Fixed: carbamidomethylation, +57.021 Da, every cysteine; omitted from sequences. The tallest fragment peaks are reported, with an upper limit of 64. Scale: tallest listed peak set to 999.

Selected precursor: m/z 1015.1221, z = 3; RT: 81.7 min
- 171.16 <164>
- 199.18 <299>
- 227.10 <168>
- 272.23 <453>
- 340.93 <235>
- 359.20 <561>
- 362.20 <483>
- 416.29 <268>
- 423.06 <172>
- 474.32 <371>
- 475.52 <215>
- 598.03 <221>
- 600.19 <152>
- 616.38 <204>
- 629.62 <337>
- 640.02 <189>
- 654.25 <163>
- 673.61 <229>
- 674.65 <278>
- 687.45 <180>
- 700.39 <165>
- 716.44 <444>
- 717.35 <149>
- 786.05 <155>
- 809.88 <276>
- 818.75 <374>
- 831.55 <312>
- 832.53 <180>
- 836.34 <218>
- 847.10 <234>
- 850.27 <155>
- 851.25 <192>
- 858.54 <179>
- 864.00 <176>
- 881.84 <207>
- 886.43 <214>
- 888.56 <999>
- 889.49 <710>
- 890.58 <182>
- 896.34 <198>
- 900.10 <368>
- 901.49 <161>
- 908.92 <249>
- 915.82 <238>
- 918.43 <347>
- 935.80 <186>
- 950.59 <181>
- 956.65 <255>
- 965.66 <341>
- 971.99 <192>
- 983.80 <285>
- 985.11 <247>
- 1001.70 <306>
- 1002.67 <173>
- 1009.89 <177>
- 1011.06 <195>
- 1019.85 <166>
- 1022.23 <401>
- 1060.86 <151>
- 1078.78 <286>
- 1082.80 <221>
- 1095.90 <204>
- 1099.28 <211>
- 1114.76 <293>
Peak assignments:
ion	m/z
y2+	272.23
y3+	359.20
y7++	416.29
y4+	474.32
b10++	598.03
y6+	716.44
y6+ M+1	717.35
y7+	831.55
y7+ M+1	832.53
y8+	888.56
y8+ M+1	889.49
b15-H2O++	900.10
b15++	908.92
b16-H2O++	956.65
b16++	965.66
y9+	1001.70
y9+ M+1	1002.67
b17++	1022.23
b18++	1078.78
y10+	1114.76
Candidates:
#1 TCVHCGFCTATCPTYLLLGDELDSPR: 90%
Formula: C128H199N35O43S4; Precursor error: +3.3 ppm; Explained intensity: 43%; Neutral mass: 3042.344 Da

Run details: Derived from Methylorubrum extorquens PA1. Conditions of this sample: strain: PA1; material: bacterial cells. Enzyme used for proteolysis: trypsin. How were the spectra acquired? On Orbitrap Fusion, using HCD. Fragments were measured at unit resolution, so match them within 0.5 m/z.